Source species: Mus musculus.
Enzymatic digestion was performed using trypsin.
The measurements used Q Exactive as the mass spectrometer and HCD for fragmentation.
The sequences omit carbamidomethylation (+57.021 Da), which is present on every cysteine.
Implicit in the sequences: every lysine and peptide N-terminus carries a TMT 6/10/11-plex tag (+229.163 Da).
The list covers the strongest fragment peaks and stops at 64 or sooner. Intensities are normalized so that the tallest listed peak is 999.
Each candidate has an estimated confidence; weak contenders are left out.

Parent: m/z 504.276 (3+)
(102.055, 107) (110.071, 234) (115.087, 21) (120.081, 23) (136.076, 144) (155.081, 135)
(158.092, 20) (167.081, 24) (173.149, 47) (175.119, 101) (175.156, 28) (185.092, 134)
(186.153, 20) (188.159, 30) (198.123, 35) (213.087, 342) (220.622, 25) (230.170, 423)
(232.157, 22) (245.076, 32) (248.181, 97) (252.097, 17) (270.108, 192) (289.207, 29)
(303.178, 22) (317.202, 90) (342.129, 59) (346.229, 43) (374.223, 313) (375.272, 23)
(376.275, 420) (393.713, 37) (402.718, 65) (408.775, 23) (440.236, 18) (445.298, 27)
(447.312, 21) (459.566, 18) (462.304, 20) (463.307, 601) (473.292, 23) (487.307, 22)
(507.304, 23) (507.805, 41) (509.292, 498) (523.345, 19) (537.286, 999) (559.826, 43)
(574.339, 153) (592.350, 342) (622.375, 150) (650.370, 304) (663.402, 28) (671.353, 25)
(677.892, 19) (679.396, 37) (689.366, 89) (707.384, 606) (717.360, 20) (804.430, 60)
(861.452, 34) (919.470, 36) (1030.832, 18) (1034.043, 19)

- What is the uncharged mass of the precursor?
  Using (m/z − 1.00728) × 3, the mass is 1509.806 Da.

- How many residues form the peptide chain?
  Length: 10 residues.

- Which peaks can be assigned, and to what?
  376.275 -> y1; 463.307 -> y2; 232.157 -> y2^2; 592.350 -> y3; 402.718 -> y5^2; 861.452 -> y6; 317.202 -> b1; 374.223 -> b2; 537.286 -> b3; 650.370 -> b4; 919.470 -> b7; 445.298 -> y2-H2O; 574.339 -> y3-H2O; 689.366 -> y4-H2O; 393.713 -> y5-H2O^2; 289.207 -> a1; 346.229 -> a2; 509.292 -> a3; 622.375 -> a4; 155.081 -> internal-GP; 185.092 -> internal-PD-CO; 213.087 -> internal-PD; 245.076 -> internal-DE; 270.108 -> internal-GPD; 342.129 -> internal-PDE; 102.055 -> immonium E; 136.076 -> immonium Y; 230.170 -> cleaved tag

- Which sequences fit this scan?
  SGYLGPDESK (99%)

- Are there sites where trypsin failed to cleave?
  Count: 0.

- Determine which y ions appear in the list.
  y1, y2, y3, y5 and y6.

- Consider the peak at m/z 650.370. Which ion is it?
  The ion b4 accounts for m/z 650.370: the first 4 residues (SGYL), charge 1+.

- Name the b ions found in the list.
  b1, b2, b3, b4 and b7.